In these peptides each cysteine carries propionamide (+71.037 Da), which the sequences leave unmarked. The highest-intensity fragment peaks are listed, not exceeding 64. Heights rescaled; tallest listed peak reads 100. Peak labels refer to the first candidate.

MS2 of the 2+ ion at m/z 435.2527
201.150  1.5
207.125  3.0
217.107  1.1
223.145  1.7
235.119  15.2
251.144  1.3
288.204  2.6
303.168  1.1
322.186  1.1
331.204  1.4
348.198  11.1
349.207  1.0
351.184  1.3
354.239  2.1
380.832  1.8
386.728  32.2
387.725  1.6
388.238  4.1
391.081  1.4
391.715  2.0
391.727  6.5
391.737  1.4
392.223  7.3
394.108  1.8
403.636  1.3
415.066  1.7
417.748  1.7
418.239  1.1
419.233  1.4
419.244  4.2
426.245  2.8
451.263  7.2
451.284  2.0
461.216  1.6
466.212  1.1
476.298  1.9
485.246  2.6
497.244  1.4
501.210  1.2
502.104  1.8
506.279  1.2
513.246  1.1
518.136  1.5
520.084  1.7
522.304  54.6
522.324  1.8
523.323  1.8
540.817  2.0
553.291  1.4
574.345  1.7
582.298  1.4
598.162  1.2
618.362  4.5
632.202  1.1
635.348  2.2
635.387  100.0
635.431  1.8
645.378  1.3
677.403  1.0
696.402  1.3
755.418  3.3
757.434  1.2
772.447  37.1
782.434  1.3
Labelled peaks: y2 at 288.204, y3 at 451.263, y4 at 522.304, y5 at 635.387, y6 at 772.447, y6++ at 386.728, b2 at 235.119, b3 at 348.198, b4 at 419.244, b5 at 582.298, y5-NH3 at 618.362, y6-NH3 at 755.418, b2-H2O at 217.107, a2 at 207.125, parent-H2O++ at 426.245, internal HLA at 322.186
Matches:
1) PHLAYLR - secure, 98%
Elemental formula: C41H64N12O9
Theoretical neutral mass: 868.4919 Da
Bonds covered: 5 of 6
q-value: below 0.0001
Organism: Homo sapiens
Stretches of unproven order: L6-R7

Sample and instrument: Taxon: Homo sapiens. Sample details: material: cerebral cortex; clinical group: chronic traumatic encephalopathy; extract: sarkosyl-insoluble fraction. The protein sample was treated with trypsin for digestion. These spectra were measured on timsTOF Pro.